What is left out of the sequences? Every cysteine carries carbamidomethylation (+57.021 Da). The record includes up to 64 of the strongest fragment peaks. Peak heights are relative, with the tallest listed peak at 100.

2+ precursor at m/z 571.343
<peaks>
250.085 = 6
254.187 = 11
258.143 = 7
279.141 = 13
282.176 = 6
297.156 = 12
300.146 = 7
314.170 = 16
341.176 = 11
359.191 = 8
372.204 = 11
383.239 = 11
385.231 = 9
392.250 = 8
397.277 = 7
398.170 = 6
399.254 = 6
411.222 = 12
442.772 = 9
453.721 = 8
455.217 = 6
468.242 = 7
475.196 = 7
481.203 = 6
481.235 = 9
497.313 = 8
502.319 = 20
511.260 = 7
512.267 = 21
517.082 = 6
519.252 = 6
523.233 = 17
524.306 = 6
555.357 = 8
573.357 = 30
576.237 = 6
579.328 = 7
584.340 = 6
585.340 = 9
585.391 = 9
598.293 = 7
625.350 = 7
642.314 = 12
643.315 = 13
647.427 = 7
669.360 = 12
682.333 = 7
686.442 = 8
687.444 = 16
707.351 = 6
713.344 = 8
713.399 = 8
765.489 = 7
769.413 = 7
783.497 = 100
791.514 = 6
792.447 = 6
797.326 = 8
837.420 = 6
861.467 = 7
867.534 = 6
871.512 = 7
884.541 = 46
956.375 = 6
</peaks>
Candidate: EKTPLAEILK [99%]
Modified residues: none
Calculated mass: 1140.6754 Da
Share of listed intensity explained: 41%
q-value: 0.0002
Precursor neutral mass: 1140.671 Da
Order not shown by the fragments: E1-K2, I8-K10
Identified fragments: [(258.143, "b2"), (314.170, "internal LAE"), (341.176, "b3-H2O"), (359.191, "b3"), (392.250, "y7²⁺"), (411.222, "internal PLAE"), (442.772, "y8²⁺"), (502.319, "y4"), (524.306, "internal PLAEI"), (573.357, "y5"), (686.442, "y6"), (765.489, "y7-H2O"), (769.413, "b7"), (783.497, "y7"), (884.541, "y8")]

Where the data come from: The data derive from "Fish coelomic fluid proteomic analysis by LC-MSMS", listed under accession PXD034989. Cleaved with trypsin. Spectra were acquired on timsTOF Pro.